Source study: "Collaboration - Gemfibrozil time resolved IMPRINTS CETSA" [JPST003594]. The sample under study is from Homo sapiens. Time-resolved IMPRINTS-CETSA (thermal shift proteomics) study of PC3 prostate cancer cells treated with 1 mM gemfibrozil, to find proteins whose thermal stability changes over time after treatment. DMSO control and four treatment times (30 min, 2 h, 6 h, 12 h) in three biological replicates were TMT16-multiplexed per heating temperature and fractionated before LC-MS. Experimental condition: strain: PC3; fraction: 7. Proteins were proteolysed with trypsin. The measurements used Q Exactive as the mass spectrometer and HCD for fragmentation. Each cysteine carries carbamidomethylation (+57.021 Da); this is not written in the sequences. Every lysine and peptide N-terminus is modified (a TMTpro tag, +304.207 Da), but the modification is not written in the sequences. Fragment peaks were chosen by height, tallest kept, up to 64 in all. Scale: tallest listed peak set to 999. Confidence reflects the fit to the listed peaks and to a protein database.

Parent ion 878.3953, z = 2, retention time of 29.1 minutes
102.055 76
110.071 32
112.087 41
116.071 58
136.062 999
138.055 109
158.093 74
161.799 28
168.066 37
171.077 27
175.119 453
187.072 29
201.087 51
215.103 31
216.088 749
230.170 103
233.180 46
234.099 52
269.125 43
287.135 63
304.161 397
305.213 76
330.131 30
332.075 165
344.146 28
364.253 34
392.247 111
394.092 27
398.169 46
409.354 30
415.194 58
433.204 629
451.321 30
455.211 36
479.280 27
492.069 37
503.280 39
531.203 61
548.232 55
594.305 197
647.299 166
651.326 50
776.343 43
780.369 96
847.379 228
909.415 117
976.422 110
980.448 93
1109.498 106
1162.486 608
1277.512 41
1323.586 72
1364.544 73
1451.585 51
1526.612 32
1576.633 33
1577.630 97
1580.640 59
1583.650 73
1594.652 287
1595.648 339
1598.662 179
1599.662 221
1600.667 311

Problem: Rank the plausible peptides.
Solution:
1. SSDGEEAEVDEER (prob. 0.99)

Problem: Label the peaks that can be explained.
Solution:
102.055: immonium E
112.087: immonium R-NH3
158.093: y1-NH3+
175.119: y1+
187.072: int(GE)
201.087: int(EA)
215.103: int(VD)
287.135: y2-NH3+
304.161: y2+
305.213: intact tag
330.131: int(EEA)
344.146: int(EVD)
364.253: a1+
392.247: b1+
415.194: y3-H2O+
433.204: y3+
479.280: b2+
531.203: y4-NH3+
548.232: y4+
594.305: b3+
647.299: y5+
651.326: b4+
776.343: y6+
780.369: b5+
847.379: y7+
909.415: b6+
976.422: y8+
980.448: b7+
1109.498: b8+
1162.486: y10+
1277.512: y11+
1323.586: b10+
1364.544: y12+

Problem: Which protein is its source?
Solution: Transcription elongation factor SPT5 (SUPT5H, O00267), residues 18 to 30.

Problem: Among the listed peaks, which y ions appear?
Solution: y1, y2, y3, y4, y5, y6, y7, y8, y10, y11 and y12.

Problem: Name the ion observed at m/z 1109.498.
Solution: m/z 1109.498: b8+, the first 8 residues (SSDGEEAE), charge 1+.